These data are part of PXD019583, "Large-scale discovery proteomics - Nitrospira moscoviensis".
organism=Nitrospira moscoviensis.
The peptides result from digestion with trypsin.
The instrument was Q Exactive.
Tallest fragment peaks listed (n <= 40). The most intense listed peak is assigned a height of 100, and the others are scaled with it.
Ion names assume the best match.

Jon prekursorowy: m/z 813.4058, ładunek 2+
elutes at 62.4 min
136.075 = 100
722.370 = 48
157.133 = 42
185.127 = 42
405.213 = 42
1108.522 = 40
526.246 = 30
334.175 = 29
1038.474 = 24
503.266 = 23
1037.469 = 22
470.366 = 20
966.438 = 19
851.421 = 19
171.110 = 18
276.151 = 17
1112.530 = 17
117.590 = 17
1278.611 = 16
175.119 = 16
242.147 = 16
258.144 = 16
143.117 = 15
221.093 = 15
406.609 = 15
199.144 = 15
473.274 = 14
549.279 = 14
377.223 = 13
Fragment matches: 136.08 -> imm(Y), 143.12 -> int GL-CO, 157.13 -> a2, 171.11 -> int GL, 185.13 -> b2, 221.09 -> int YG, 242.15 -> int GLA, 258.14 -> y2-H2O, 276.15 -> y2, 334.18 -> int LYG, 405.21 -> b4, 526.25 -> y4, 722.37 -> y6, 851.42 -> y7, 966.44 -> y8, 1037.47 -> y9, 1038.47 -> y9 isotope, 1108.52 -> y10, 1278.61 -> y12
Best hit: ALYGLAADEPVSYEK
Reliability: confident
Calculated mass: 1624.7985 Da; Mass error: -0.9 ppm; Intensity explained: 78%; Protein: histidine kinase (NITMOv2_2688, A0A0K2GDR7); Location: 434-448; Residues whose order the peaks leave open: A1-L2, P10-V11, S12-Y13, E14-K15